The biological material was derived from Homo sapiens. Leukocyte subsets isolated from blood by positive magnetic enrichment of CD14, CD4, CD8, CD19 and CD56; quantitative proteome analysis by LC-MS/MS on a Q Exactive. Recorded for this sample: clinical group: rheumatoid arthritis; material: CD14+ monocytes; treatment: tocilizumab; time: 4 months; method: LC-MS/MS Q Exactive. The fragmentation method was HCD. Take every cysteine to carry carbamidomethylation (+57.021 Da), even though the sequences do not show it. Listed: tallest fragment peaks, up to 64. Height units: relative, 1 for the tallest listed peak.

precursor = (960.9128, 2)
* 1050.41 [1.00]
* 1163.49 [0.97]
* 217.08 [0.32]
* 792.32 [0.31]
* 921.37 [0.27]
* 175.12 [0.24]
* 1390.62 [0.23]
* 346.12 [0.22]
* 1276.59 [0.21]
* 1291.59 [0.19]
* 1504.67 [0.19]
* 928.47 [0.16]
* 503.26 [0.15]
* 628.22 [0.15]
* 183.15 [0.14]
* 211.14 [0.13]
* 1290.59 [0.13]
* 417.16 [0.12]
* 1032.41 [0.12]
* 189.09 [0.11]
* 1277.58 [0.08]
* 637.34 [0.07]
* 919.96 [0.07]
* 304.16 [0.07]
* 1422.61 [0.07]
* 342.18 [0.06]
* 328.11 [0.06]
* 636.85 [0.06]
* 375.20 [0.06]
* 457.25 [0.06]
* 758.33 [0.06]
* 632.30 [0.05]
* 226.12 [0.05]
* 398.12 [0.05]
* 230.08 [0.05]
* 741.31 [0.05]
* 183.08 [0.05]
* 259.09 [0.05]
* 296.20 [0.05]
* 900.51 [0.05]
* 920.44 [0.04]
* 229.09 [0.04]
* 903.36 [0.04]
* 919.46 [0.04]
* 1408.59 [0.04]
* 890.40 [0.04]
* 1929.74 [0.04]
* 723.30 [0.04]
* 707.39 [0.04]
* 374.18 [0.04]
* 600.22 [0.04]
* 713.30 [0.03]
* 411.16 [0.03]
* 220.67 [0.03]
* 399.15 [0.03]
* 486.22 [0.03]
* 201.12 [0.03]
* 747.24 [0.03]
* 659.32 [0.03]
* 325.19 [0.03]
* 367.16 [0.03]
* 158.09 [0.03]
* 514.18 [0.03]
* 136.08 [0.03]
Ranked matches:
1) SEEANNLIEECEQAER - almost certain
Chemical formula: C75H121N23O34S
Calculated monoisotopic mass: 1919.8167 Da
Error: -2.9 ppm
Source protein: ERO1-like protein alpha (ERO1A, Q96HE7)
Neutral mass: 1919.811 Da
Order not fixed by the main ion series: S1-E2
Peak annotations: 175.12 is y1, 304.16 is y2, 375.20 is y3, 503.26 is y4, 632.30 is y5, 792.32 is y6, 921.37 is y7, 1050.41 is y8, 1163.49 is y9, 1276.59 is y10, 1390.62 is y11, 1504.67 is y12, 217.08 is b2, 346.12 is b3, 417.16 is b4, 758.33 is b7, 158.09 is y1-NH3, 486.22 is y4-NH3, 903.36 is y7-H2O, 1032.41 is y8-H2O, 328.11 is b3-H2O, 399.15 is b4-H2O, 514.18 is b5-NH3, 628.22 is b6-NH3, 741.31 is b7-NH3, 189.09 is a2, 259.09 is EE internal, 342.18 is NNL internal